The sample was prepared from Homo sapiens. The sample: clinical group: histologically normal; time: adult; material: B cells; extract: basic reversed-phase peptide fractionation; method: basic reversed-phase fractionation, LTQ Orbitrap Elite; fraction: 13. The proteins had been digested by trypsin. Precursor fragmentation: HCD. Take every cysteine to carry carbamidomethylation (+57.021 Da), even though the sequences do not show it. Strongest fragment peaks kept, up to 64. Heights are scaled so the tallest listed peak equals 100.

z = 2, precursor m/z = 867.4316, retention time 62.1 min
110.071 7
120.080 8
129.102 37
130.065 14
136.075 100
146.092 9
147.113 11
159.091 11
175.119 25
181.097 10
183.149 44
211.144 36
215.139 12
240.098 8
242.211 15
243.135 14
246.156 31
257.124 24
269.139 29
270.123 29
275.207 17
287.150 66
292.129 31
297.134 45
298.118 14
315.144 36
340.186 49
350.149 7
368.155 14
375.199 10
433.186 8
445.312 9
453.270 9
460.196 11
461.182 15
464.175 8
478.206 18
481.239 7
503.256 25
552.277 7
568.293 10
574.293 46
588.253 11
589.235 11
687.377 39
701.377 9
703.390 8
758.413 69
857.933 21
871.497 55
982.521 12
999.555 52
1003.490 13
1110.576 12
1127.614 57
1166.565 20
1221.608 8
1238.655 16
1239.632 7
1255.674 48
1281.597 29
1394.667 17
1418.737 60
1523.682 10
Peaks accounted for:
136.075	imm(Y)
758.413	y7
287.150	a2
1418.737	y12
1127.614	y10
871.497	y8
999.555	y9
1255.674	y11
574.293	y5
297.134	b2-18
687.377	y6
315.144	b2
292.129	internal-YQ
246.156	y2
503.256	y4
175.119	y1
257.124	internal-QQ
857.933	precursor-18^2
478.206	b3
1238.655	y11-17
461.182	b3-17
298.118	b2-17
982.521	y9-17
589.235	b4-17
460.196	b3-18
588.253	b4-18
159.091	imm(W)
375.199	y3
350.149	internal-WY
Top candidate: QWYQQQLALAQEAR selected as M+1
Reliability: 90%
Elemental formula: C77H117N23O23
Monoisotopic mass: 1731.8693 Da
Protein: Golgin subfamily A member 3 (GOLGA3, Q08378)
Neutral mass: 1732.849 Da (M+1 peak)
Order not shown by the fragments: Q1-W2